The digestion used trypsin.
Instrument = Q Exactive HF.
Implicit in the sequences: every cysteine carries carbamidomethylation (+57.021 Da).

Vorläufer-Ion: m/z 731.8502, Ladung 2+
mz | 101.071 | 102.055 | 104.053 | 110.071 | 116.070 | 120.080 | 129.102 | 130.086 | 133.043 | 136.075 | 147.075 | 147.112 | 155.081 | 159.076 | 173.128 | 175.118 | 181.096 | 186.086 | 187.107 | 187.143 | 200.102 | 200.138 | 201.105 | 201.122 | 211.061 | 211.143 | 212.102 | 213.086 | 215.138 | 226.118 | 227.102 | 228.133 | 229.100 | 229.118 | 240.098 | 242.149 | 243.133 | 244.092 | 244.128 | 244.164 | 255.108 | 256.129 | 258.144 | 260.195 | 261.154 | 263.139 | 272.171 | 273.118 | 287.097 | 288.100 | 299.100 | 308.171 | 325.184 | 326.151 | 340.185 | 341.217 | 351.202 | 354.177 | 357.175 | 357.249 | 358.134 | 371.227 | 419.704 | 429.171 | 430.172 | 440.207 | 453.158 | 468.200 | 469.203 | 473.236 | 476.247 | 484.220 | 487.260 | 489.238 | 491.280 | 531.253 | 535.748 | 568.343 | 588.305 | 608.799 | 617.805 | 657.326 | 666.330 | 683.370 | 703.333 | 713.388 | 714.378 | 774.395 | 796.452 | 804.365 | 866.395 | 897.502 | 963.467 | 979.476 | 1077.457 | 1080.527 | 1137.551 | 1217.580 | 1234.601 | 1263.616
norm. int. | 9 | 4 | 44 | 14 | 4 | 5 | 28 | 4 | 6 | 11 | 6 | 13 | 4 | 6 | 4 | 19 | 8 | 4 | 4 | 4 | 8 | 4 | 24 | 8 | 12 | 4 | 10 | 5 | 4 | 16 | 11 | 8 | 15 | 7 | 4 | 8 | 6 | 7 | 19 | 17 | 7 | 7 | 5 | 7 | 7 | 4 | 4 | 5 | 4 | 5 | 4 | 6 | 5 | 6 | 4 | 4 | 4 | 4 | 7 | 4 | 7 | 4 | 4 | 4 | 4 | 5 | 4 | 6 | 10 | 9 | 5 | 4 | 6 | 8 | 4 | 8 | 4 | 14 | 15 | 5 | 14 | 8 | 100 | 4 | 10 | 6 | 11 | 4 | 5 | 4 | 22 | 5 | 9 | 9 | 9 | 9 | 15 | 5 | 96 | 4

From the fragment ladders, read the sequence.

Precursor record: m/z 731.8502 | charge 2+ | neutral mass 1461.686 Da.

y series | from C-terminus | start H2O + H+ (19.018):
y1 175.118: +156.100 = R
y2 272.171: +97.053 = P
y4 487.260: +215.089 = a gap (could be N + T, or Q + S, in either order)
y5 588.305: +101.045 = T
y6 703.333: +115.028 = D
y7 866.395: +163.062 = Y
y8 979.476: +113.081 = L/I
y9 1080.527: +101.051 = T
y10 1137.551: +57.024 = G
y11 1234.601: +97.050 = P
End of the y ladder to MH+: 228.09 = a gap (could be D + L/I, or E + V, or M + P, or N + N, in either order)

We read the b series from the N-terminus, starting from a proton (1.007):
b2 229.100: +228.093 = a gap (could be D + L/I, or E + V, or M + P, or N + N, in either order)
b3 326.151: +97.051 = P
b5 484.220: +158.069 = a gap (could be A + S, or G + T, in either order)

Putting the steps together: [228.093]PGTLYDT[215.089]PR. This is not a full sequence. Mass does not tell L from I, so L stands for either.

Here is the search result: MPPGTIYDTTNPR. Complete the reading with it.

228.093 = MP (calculated 228.093)
215.089 = TN (calculated 215.091)
Calculated mass 1461.692 Da; observed 1461.686 Da.

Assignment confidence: near certain
Matched peaks: 104.053 imm. M, 136.075 imm. Y, 155.081 internal PG, 159.076 internal GT, 175.118 y1, 187.143 internal TI-CO, 201.105 a2, 212.102 internal NP, 215.138 internal TI, 229.100 b2, 256.129 internal PGT, 272.171 y2, 326.151 b3, 484.220 b5, 487.260 y4, 588.305 y5, 608.799 y11-H2O^2, 617.805 y11^2, 657.326 y12-H2O^2, 666.330 y12^2, 703.333 y6, 866.395 y7, 979.476 y8, 1080.527 y9, 1137.551 y10, 1217.580 y11-NH3, 1234.601 y11